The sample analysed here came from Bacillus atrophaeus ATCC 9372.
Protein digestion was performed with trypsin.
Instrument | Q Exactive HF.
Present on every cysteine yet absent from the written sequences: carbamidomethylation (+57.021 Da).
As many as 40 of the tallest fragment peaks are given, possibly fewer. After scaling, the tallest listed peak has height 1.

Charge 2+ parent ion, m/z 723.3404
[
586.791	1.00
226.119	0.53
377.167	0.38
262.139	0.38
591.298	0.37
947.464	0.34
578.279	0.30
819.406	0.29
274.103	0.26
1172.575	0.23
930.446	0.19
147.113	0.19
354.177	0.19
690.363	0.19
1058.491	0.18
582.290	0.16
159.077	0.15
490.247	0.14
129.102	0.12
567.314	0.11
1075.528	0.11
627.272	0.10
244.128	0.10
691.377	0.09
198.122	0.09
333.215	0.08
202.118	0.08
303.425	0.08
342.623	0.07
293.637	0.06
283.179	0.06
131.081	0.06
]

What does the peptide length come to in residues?
A total of 13 residues.

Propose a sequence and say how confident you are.
TGDPQQEVTIDDK [firm, 99%]

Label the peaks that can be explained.
y1-H2O at 129.102, a2 at 131.081, y1 at 147.113, b2 at 159.077, int PQ-CO at 198.122, int PQ at 226.119, y2-H2O at 244.128, y2 at 262.139, b3 at 274.103, int PQQ at 354.177, y3 at 377.167, y4 at 490.247, y10-NH3^2 at 578.279, int PQQEV at 582.290, y10^2 at 586.791, y5 at 591.298, b6 at 627.272, y6 at 690.363, y7 at 819.406, y8-NH3 at 930.446, y8 at 947.464, y9-NH3 at 1058.491, y9 at 1075.528, y10 at 1172.575

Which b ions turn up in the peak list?
b2, b3 and b6.

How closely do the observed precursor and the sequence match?
The theoretical value, m/z 723.3414, yields a relative error of -1.3 ppm.

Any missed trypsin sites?
Missed sites: 0.